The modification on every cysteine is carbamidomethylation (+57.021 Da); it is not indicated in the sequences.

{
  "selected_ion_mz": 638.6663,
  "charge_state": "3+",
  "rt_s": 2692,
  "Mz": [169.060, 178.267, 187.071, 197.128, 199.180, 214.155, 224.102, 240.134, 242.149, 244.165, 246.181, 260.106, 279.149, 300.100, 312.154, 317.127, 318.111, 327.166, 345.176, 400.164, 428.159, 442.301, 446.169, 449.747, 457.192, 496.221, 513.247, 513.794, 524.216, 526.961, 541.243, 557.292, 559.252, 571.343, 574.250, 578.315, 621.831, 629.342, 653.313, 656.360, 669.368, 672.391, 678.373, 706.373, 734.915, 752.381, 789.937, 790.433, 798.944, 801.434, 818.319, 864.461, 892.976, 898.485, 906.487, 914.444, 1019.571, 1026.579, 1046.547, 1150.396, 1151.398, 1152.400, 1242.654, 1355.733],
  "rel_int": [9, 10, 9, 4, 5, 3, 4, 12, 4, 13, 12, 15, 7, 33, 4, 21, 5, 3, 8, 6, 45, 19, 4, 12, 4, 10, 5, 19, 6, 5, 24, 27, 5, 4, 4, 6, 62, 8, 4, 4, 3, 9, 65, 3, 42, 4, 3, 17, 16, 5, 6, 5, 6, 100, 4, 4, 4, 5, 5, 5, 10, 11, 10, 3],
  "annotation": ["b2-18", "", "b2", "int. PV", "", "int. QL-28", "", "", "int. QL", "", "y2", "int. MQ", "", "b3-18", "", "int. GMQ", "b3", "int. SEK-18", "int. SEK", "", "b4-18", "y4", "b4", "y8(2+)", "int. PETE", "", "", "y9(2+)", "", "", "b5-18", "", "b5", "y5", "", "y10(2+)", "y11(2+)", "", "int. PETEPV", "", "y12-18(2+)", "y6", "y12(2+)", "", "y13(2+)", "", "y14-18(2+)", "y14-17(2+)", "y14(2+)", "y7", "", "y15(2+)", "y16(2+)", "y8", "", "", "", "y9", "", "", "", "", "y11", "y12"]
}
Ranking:
- EGMQLISEKPETEPVVK (0.99)
PTMs: none | Elemental formula: C83H140N20O29S | Error: -2.4 ppm | Bond coverage: 14 of 16 | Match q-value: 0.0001 | Protein: Spectrin beta chain (SPTBN1, A0A2I3M122) | Position in protein: 1336-1352

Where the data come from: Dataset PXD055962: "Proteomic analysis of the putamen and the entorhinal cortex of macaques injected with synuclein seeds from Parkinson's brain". Sample conditions: organism: Papio (baboon). Digestion was done with trypsin. Acquisition: HCD on Orbitrap Fusion Lumos.